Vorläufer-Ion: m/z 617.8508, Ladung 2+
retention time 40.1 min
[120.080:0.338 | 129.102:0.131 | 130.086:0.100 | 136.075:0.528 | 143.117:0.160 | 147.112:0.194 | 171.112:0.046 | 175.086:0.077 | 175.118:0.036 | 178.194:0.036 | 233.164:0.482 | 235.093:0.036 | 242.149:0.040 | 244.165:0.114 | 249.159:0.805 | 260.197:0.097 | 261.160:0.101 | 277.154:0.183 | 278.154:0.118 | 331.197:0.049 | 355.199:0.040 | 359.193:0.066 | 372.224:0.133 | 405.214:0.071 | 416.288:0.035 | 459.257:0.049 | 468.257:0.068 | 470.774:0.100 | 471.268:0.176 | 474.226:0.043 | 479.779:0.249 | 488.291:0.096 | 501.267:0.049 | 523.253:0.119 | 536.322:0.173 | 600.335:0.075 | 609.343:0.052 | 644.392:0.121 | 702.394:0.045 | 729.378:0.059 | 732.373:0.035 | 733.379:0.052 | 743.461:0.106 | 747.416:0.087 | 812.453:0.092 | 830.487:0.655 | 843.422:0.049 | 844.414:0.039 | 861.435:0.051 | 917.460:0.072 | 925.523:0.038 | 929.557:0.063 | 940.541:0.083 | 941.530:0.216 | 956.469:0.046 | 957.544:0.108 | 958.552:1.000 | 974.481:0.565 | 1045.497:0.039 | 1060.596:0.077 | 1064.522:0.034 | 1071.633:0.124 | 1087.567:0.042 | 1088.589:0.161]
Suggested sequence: YLQSVRPLMK (prob. 99%)
Mods: none; Formula: C56H95N15O14S; Mass error: -2.7 ppm; Matched intensity: 59%; Cleavages seen: 8 of 9; From protein: Carnitine O-palmitoyltransferase 1, liver isoform (CPT1A, P50416); Protein positions: 186-195; Organism: Homo sapiens; Stretches of unproven order: P7-L8
Labelled peaks:
- y1-H2O, 129.102
- y1-NH3, 130.086
- imm Y, 136.075
- y1, 147.112
- int. LQ, 242.149
- a2, 249.159
- b2, 277.154
- y2, 278.154
- b3, 405.214
- y4-NH3, 471.268
- y8++, 479.779
- y4, 488.291
- y9++, 536.322
- parent-NH3++, 609.343
- y5, 644.392
- y6, 743.461
- b6, 747.416
- y7, 830.487
- y8-NH3, 941.530
- y8, 958.552
- a9, 1060.596
- y9, 1071.633
- b9, 1088.589

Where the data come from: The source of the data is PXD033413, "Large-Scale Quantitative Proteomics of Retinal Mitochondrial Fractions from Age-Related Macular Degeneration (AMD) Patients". The sample derives from Homo sapiens. Sample details: material: retinal pigment epithelium, organelle-enriched fraction; clinical group: early AMD (Minnesota Grading System stage 2). The digestion used trypsin. These spectra were measured on Orbitrap Fusion Lumos.